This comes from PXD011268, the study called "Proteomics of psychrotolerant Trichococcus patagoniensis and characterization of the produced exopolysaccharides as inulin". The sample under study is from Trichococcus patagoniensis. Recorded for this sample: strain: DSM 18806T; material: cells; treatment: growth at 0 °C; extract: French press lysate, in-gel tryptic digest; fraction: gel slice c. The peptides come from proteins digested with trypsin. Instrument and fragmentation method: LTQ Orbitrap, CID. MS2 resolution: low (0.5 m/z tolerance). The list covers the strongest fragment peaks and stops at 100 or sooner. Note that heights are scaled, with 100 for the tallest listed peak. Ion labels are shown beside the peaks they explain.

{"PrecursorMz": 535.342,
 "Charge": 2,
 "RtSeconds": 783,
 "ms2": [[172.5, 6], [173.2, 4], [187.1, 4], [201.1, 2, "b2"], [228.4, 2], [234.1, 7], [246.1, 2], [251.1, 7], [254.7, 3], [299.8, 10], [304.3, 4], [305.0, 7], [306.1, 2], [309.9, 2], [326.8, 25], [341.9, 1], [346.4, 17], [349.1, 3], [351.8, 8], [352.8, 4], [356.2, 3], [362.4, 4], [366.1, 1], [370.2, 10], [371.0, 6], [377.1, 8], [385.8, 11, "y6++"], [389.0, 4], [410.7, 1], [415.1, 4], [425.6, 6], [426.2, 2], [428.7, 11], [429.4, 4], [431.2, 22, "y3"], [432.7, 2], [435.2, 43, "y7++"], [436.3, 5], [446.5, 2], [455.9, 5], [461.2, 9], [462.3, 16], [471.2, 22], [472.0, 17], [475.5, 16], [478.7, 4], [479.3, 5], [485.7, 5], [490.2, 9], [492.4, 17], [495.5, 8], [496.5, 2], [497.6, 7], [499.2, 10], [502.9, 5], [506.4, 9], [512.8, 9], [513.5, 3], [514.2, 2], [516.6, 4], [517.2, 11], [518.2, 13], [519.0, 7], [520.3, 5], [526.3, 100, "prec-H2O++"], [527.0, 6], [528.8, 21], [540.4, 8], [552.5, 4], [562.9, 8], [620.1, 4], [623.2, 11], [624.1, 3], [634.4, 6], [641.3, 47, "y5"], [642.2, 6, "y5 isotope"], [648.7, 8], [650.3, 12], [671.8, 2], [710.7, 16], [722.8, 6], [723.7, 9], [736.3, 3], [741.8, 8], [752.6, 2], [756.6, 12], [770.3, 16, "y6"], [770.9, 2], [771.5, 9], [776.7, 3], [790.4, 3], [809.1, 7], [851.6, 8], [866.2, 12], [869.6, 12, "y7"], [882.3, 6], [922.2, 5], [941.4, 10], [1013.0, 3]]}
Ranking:
- SLVEPIKRK [99%]
Modifications: none
Formula: C48H88N14O13
Monoisotopic mass: 1068.6655 Da
Protein match: Large ribosomal subunit protein uL2 (rplB, A0A2T5IPC1)
Residues whose order the peaks leave open: S1-L2, P5-I6, K7-K9